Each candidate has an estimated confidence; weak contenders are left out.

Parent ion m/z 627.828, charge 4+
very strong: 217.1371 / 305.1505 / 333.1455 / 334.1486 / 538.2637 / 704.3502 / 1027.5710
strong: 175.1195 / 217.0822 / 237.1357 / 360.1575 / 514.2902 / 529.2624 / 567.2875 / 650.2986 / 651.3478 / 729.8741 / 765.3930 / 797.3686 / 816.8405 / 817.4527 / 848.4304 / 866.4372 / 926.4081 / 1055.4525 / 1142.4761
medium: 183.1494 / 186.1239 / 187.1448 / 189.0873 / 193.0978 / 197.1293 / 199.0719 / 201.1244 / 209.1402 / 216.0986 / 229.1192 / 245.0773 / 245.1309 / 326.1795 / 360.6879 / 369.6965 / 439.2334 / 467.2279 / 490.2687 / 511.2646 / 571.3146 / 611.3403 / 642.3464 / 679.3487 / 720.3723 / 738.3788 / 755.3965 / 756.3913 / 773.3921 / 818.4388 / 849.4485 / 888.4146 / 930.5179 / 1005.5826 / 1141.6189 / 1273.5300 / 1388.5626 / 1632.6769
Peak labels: 175.1195 (y1 +R) | 439.2334 (y3 +YT) | 567.2875 (y4 +Q) | 704.3502 (y5 +H) | 930.5179 (y7 +LL) | 1027.5710 (y8 +P) | 514.2902 (y8^2+) | 1141.6189 (y9 +N) | 571.3146 (y9^2+) | 679.3487 (y11^2+ +SE) | 729.8741 (y12^2+ +T) | 765.3930 (y13^2+ +A) | 237.1357 (b2 +HV) | 467.2279 (b4 +TE) | 538.2637 (b5 +A) | 651.3478 (b6 +L) | 326.1795 (b6^2+) | 738.3788 (b7 +S) | 369.6965 (b7^2+) | 866.4372 (b8 +Q) | 490.2687 (b9^2+ +I) | 756.3913 (y13-H2O^2+) | 720.3723 (b7-H2O) | 360.6879 (b7-H2O^2+) | 848.4304 (b8-H2O) | 209.1402 (a2) | 189.0873 (TS internal) | 199.0719 (SE-H2O internal) | 201.1244 (VT internal) | 216.0986 (SQ internal) | 217.0822 (SE internal)
Best match: HVTEALSQIATSENPLLHQYTR (firm, 99%)
Chemical formula: C109H174N32O36 | Calculated mass: 2507.2769 Da | Explained intensity: 47% | Bonds covered: 16 of 21 | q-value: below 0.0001 | Source protein: Aminotransferase class I/classII large domain-containing protein (101742893, A0A8R2ANJ4) | Precursor neutral mass: 2507.283 Da | Order taken from the database: H1-V2, T3-E4, S12-E13, Y20-T21

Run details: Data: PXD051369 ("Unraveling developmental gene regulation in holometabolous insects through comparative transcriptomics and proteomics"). The biological source of the sample is Bombyx mori. Sample conditions: material: whole animal; time: pupa, day 3 post-pupation; stage: pupa. Proteins were digested with trypsin. Acquisition details: instrument Orbitrap Exploris 480, fragmentation HCD.